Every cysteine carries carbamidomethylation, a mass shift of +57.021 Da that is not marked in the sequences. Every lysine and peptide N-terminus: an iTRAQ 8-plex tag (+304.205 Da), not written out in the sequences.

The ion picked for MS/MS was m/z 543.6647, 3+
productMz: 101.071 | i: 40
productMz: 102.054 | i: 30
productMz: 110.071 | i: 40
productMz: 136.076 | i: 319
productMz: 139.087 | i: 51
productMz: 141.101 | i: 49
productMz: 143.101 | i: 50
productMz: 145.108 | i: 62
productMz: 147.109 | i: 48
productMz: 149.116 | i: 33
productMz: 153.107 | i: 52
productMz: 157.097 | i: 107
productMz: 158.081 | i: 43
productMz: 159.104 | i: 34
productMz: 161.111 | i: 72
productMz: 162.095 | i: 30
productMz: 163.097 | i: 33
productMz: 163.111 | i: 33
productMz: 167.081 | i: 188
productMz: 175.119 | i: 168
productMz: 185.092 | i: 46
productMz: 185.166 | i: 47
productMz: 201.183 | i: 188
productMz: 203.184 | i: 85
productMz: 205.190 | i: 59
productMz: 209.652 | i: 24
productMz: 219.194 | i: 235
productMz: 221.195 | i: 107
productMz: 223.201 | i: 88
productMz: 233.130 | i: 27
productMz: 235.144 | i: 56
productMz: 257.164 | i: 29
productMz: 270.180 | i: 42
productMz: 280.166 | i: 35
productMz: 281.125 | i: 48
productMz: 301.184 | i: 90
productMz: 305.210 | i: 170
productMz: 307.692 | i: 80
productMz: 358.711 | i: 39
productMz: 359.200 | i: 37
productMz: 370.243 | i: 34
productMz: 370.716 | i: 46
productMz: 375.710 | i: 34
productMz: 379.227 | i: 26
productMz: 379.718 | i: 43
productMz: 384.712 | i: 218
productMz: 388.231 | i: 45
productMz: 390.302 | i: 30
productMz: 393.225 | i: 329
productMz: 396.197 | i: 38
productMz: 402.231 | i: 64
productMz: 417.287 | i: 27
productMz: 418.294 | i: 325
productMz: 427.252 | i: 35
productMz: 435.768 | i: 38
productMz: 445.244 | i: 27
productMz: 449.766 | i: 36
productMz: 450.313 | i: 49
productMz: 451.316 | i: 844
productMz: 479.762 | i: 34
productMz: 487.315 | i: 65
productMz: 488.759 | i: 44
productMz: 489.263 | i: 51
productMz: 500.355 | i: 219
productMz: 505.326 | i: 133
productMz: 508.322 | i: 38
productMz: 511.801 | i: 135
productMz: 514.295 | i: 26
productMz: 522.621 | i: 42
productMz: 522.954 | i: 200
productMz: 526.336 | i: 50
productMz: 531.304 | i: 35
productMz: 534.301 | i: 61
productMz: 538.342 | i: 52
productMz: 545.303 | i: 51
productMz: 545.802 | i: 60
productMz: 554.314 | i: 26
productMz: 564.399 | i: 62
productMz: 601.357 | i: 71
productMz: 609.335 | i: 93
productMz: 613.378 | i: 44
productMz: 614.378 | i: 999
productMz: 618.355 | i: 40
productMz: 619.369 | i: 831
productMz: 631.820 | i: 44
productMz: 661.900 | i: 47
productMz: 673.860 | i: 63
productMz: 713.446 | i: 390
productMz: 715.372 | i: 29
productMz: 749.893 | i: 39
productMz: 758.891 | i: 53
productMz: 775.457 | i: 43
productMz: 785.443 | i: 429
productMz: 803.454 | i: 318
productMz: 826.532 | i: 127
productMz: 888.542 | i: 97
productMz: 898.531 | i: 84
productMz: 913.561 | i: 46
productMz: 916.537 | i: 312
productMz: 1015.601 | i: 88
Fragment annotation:
- 451.316: y1+ +K
- 614.378: y2+ +Y
- 307.692: y2++
- 713.446: y3+ +V
- 826.532: y4+ +L
- 913.561: y5+ +S
- 418.294: b1+ +I
- 505.326: b2+ +S
- 619.369: b3+ +N
- 803.454: b5+ +PS
- 916.537: b6+ +L
- 1015.601: b7+ +V
- 554.314: y7-NH3++
- 487.315: b2-H2O+
- 601.357: b3-H2O+
- 785.443: b5-H2O+
- 898.531: b6-H2O+
- 390.302: a1+
- 775.457: a5+
- 888.542: a6+
- 157.097: PS-CO internal
- 167.081: PS-H2O internal
- 185.092: PS internal
- 136.076: imm Y
- 305.210: intact tag
Sequence: ISNPSLVYK (very high)
Mods: only the fixed ones; Molecular formula: C61[13C]14H125N17[15N]2O20; Monoisotopic mass: 1627.9759 Da; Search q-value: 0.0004; Protein match: Phenylalanine--tRNA ligase beta subunit, chloroplastic (pheT, A0T0H4); Taxon: Phaeodactylum tricornutum

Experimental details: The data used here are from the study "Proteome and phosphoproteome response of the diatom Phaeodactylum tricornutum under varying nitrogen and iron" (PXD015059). Sample organism: Phaeodactylum tricornutum. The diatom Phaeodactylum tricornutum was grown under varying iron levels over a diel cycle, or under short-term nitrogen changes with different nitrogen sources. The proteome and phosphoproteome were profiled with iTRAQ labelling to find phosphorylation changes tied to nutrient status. Sample details: material: cells. Digestion was done with trypsin. Instrument of acquisition: LTQ Orbitrap Velos.